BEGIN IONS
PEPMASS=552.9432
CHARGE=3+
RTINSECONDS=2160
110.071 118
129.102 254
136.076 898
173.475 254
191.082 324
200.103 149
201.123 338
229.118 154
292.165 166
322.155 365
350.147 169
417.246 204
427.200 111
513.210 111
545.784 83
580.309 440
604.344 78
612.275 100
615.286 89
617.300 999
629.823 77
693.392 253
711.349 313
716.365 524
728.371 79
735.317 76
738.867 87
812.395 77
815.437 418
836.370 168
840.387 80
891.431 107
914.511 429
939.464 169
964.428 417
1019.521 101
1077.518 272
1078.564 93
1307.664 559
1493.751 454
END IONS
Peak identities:
ion	m/z
y4	417.246
y5 +Y	580.309
y6 +I	693.392
y11	1307.664
y12 +W	1493.751
b2 +YW	350.147
b5 +DRN	735.317
b6 +T	836.370
b7 +Q	964.428
b8 +I	1077.518
y2-18	200.103
y9-17	1019.521
y12-17^2	738.867
b9-17^2	612.275
b11-18^2	711.349
a2	322.155
YK internal	292.165
imm Y	136.076
Assignment: YWDRNTQIYKAQA [confident, 99%]
Elemental formula: C75H109N21O22
Error: +1.3 ppm
Precursor neutral mass: 1655.808 Da
Probable second peptide in the scan: VEPDHYVVVGAQRDA/3 at m/z 552.28, with b2 229.118, y6 617.300, y7 716.365, y8 815.437, b7 840.387, y9 914.511

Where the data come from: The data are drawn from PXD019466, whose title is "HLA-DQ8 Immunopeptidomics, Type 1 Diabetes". Sample source (organism): Homo sapiens. Which protease was used? None; the peptides were measured undigested. Run on Orbitrap Fusion.